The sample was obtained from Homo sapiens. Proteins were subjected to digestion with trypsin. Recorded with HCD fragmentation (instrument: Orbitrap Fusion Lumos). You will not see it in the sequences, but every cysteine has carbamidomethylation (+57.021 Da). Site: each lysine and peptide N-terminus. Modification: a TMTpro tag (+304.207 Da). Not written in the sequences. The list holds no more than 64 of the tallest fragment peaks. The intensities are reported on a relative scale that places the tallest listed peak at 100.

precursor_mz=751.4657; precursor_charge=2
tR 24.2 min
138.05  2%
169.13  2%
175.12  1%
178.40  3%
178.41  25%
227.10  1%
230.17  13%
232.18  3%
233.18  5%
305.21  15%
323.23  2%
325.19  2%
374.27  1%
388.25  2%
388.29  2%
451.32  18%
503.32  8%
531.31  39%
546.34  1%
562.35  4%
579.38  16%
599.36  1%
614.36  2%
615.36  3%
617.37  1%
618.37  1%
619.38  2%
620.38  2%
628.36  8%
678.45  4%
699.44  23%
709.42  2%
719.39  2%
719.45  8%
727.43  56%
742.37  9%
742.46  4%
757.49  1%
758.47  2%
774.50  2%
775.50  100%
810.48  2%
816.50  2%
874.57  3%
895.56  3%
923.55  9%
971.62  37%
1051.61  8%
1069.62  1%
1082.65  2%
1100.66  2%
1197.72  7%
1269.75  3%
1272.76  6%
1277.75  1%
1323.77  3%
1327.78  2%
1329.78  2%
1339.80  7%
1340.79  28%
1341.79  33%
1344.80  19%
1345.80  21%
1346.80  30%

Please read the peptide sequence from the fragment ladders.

Precursor: m/z 751.4657; charge: 2+; neutral mass: 1500.917 Da.

With water plus a proton (19.018) as the starting point, the y ladder from the C-terminus reads:
y1 451.32: +432.30 = K(+304.21)
y2 579.38: +128.06 = Q
y3 678.45: +99.07 = V
y4 775.50: +97.05 = P
y5 874.57: +99.07 = V
y6 971.62: +97.05 = P
y7 1100.66: +129.04 = E
Subtract the last y ion from the whole peptide (MH+): 401.26 = P with the terminal +304.21

From the N-terminus, the b series, with one proton (1.007) as its origin:
b2 531.31: +530.30 = tentatively E + P, after taking off the terminal +304.21, order unknown
b3 628.36: +97.05 = P
b4 727.43: +99.07 = V
b6 923.55: +196.12 = tentatively P + V, order unknown
b7 1051.61: +128.06 = Q
Remainder from the last b ion to MH+ minus water: 432.30 = K(+304.21)

The peptide comes out as PEPVPVQK, calculated mass 1500.916 Da.

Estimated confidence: 0.99
Peak assignments: EP internal (227.10) | cleaved tag (305.21) | PVQ internal (325.19) | a1+ (374.27) | y4++ (388.25) | y1+ (451.32) | a2+ (503.32) | b2+ (531.31) | y2-NH3+ (562.35) | y2+ (579.38) | b3+ (628.36) | y3+ (678.45) | a4+ (699.44) | b4-H2O+ (709.42) | b4+ (727.43) | precursor-H2O++ (742.46) | y4-H2O+ (757.49) | y4-NH3+ (758.47) | y4+ (775.50) | y5+ (874.57) | a6+ (895.56) | b6+ (923.55) | y6+ (971.62) | b7+ (1051.61) | y7-H2O+ (1082.65) | y7+ (1100.66)